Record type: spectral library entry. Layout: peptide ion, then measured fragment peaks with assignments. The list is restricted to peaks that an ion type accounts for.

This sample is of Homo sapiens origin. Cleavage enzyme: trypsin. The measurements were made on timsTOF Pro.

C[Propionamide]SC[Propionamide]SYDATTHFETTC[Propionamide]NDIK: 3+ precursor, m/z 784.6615
m/z=244.0793; intensity=11; ion=b2-H2O+
m/z=260.2005; intensity=13; ion=y2+
m/z=262.0852; intensity=15; ion=b2+
m/z=408.1331; intensity=10; ion=a3+
m/z=436.1364; intensity=25; ion=b3+
m/z=523.1633; intensity=15; ion=b4+
m/z=639.7907; intensity=20; ion=y10++
m/z=690.3171; intensity=16; ion=y11++
m/z=744.2881; intensity=9; ion=b12++
m/z=776.3602; intensity=23; ion=y13++
m/z=778.6582; intensity=21; ion=precursor-H2O+++
m/z=778.9898; intensity=34; ion=precursor-NH3+++
m/z=833.8761; intensity=29; ion=y14++
m/z=865.4086; intensity=14; ion=y7+
m/z=915.4042; intensity=49; ion=y15++
m/z=949.9214; intensity=9; ion=y16-H2O++
m/z=958.9227; intensity=78; ion=y16++
m/z=994.4490; intensity=14; ion=y8+
m/z=1045.9431; intensity=100; ion=y17++
m/z=1080.4633; intensity=9; ion=y18-H2O++
m/z=1089.4664; intensity=48; ion=y18++
m/z=1141.5226; intensity=14; ion=y9+
m/z=1278.5723; intensity=9; ion=y10+
Certainty: secure, 99%